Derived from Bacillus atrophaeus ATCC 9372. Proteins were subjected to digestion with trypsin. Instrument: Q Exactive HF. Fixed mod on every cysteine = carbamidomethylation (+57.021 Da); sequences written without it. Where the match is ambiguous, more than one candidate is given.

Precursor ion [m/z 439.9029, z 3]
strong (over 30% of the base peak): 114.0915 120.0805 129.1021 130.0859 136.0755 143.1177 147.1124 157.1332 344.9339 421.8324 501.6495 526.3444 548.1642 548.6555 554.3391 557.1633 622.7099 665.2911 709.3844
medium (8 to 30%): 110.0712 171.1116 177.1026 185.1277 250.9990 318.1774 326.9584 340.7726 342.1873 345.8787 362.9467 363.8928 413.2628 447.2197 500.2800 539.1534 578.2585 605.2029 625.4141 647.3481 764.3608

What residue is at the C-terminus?
K = lysine.

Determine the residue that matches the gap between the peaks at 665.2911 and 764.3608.
That is a gap of 99.0697, so it matches valine (V) (residue mass 99.0684).

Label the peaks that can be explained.
147.1124 is y(1), 318.1774 is y(3), 447.2197 is y(4), 578.2585 is y(5), 665.2911 is y(6), 764.3608 is y(7), 342.1873 is b(3), 554.3391 is b(5), 129.1021 is y(1)-18, 130.0859 is y(1)-17, 526.3444 is a(5)

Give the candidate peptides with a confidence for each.
RQGVLVSMENGK, 0.99

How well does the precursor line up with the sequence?
Theoretical m/z = 439.9030, thus error = -0.2 ppm.

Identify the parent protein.
Large ribosomal subunit assembly factor BipA (bipA, A0ABM5LW21), residues 486 to 497.